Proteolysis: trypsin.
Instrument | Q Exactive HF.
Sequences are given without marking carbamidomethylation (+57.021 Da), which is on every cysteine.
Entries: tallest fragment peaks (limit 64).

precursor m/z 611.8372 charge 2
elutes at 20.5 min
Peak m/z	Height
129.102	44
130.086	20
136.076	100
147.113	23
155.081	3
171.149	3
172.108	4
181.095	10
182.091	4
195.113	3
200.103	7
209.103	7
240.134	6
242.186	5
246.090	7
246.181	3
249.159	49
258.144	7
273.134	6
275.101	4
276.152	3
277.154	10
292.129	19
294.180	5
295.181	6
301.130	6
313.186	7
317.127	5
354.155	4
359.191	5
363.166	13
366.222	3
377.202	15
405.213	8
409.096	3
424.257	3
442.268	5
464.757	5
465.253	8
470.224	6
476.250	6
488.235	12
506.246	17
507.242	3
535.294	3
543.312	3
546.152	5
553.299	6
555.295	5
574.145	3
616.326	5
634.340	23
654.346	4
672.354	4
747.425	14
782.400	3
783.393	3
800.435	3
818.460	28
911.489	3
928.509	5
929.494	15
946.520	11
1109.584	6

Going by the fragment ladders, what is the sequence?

Charge 2+ and m/z 611.8372 put the neutral mass of the precursor at 1221.660 Da.

The y ladder begins at 19.018 (water plus a proton) and is read from the C-terminus:
y1 147.113: +128.095 = K
y2 276.152: +129.039 = E
y3 377.202: +101.050 = T
y4 506.246: +129.044 = E
y5 634.340: +128.094 = K
y6 747.425: +113.085 = L/I
y7 818.460: +71.035 = A
y8 946.520: +128.060 = Q
y9 1109.584: +163.064 = Y
The gap from the last y ion to the whole peptide (MH+) is 113.08, which corresponds to L/I

Reading from the N-terminal end, the b series starts at a proton (1.007):
b2 277.154: +276.147 = a gap (could be L/I + Y, in either order)
b3 405.213: +128.059 = Q
b4 476.250: +71.037 = A

The peptide that matches is IYQAIKETEK, with a calculated mass of 1221.661 Da. These steps cannot tell L from I.

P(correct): 99%
Fragment assignments:
* 147.113 = y1
* 276.152 = y2
* 377.202 = y3
* 506.246 = y4
* 634.340 = y5
* 747.425 = y6
* 818.460 = y7
* 946.520 = y8
* 1109.584 = y9
* 555.295 = y9^2
* 277.154 = b2
* 405.213 = b3
* 476.250 = b4
* 129.102 = y1-H2O
* 130.086 = y1-NH3
* 258.144 = y2-H2O
* 359.191 = y3-H2O
* 488.235 = y4-H2O
* 616.326 = y5-H2O
* 928.509 = y8-H2O
* 464.757 = y8-H2O^2
* 465.253 = b8-H2O^2
* 249.159 = a2
* 172.108 = QA-CO internal
* 200.103 = QA internal
* 242.186 = IK internal
* 292.129 = YQ internal
* 313.186 = QAI internal
* 363.166 = YQA internal
* 442.268 = AIKE internal
* 136.076 = Imm-Y